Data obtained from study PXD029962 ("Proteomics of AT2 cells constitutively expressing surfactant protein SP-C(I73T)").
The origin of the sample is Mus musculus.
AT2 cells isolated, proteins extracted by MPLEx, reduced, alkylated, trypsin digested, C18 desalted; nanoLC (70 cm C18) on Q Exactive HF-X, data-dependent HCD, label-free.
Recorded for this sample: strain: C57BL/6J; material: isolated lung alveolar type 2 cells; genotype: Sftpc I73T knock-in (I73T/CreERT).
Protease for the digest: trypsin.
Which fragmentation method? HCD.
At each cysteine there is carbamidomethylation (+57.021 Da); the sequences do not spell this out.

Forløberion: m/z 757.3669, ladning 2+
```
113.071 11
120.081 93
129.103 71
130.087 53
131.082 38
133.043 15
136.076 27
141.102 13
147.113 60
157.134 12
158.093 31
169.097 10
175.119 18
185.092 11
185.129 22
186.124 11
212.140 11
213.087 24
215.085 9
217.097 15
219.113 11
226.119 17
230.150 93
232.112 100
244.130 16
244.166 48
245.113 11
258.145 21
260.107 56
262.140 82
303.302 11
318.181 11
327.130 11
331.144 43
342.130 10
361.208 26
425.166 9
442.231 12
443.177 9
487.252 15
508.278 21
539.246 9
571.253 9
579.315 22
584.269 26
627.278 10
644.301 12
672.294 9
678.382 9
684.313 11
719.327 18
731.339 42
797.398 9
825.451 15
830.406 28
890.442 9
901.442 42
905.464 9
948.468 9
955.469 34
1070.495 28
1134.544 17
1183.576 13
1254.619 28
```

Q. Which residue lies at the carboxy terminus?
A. R (arginine).

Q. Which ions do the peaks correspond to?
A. y1 at 175.119 | y5 at 684.313 | y6 at 797.398 | y8 at 955.469 | y9 at 1070.495 | y10 at 1183.576 | y11 at 1254.619 | b2 at 260.107 | b3 at 331.144 | b8 at 830.406 | y1-NH3 at 158.093 | a1 at 133.043 | a2 at 232.112 | imm. Y at 136.076

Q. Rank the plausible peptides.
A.
- CVALDGTIYCVSR [0.99]

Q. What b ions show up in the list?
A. b2, b3 and b8.

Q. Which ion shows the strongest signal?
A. The annotation at m/z 232.112 is a2, which stands for the first 2 residues (CV), charge 1+, minus CO.

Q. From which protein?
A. Kelch repeat and BTB domain-containing protein 11 (Kbtbd11, Q8BNW9), residues 563 to 575.